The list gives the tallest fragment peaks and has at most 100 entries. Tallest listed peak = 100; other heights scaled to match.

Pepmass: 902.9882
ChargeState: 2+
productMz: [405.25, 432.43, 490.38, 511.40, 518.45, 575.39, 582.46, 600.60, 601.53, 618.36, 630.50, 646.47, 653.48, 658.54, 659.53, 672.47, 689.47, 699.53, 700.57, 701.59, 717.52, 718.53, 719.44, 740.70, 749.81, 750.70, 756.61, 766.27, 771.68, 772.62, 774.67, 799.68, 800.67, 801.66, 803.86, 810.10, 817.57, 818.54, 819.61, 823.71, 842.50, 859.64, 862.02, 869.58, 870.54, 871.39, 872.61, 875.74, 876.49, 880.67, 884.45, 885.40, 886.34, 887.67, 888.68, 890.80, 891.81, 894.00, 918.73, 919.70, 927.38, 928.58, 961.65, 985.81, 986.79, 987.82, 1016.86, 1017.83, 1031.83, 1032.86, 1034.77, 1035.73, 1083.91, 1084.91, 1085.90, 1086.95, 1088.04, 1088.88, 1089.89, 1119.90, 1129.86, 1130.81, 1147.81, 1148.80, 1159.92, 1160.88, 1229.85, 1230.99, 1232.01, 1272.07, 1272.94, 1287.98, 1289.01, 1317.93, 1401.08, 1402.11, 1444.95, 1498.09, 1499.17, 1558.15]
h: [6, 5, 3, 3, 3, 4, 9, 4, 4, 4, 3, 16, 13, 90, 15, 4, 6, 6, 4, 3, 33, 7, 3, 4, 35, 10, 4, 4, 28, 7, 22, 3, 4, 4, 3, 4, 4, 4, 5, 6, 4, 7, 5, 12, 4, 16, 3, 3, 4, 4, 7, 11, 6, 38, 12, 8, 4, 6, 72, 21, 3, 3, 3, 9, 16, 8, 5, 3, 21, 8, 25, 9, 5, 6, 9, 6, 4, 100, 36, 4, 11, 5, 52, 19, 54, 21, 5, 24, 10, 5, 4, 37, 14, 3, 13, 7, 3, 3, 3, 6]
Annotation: 1088.88 [y10], 658.54 [y6], 918.73 [y8], 1159.92 [y11], 1147.81 [b11], 887.67 [b9], 1287.98 [y13], 1089.89 [y10 M+1], 717.52 [b7], 771.68 [y7], 1034.77 [b10], 1230.99 [y12], 774.67 [y15²⁺ or b8], 1160.88 [y11 M+1], 1031.83 [y9], 919.70 [y8 M+1], 1148.80 [b11 M+1], 646.47 [b6], 659.53 [y6 M+1], 1289.01 [y13 M+1], 1401.08 [y14], 869.58 [b9-H2O], 888.68 [b9 M+1], 1129.86 [b11-H2O], 1232.01 [y12 M+1], 1035.73 [b10 M+1], 1032.86 [y9 M+1], 718.53 [b7 M+1], 859.64 [a9], 1402.11 [y14 M+1], 772.62 [y7 M+1], 689.47 [a7], 699.53 [b7-H2O], 1558.15 [b15], 1130.81 [b11-H2O M+1], 432.43 [y4], 870.54 [b9-H2O M+1], 756.61 [b8-H2O], 575.39 [b5], 518.45 [b4], 490.38 [a4], 1444.95 [b14]
ID: WAM[Oxidation]LGAAGIFIPEALTK - 0.98
Chemical formula: C85H133N19O22S; Monoisotopic mass: 1803.9593 Da; Precursor mass error: +1.4 ppm; Bond coverage: 12 of 16; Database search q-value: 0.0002; Neutral mass: 1803.962 Da; Stretches of unproven order: W1-M3, P12-E13, T16-K17

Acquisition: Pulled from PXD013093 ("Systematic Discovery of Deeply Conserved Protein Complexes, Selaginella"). The sample material stems from Selaginella moellendorffii. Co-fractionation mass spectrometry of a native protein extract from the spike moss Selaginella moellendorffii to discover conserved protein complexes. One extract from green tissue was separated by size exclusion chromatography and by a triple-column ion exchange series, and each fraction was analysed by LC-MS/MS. The sample: run type: fraction series; material: green tissue; extract: native protein extract, size exclusion chromatography; fraction: SEC fraction 05. The digest was prepared with trypsin. Instrument: Orbitrap Fusion Lumos. Expect fragment mass errors of up to 0.5 m/z.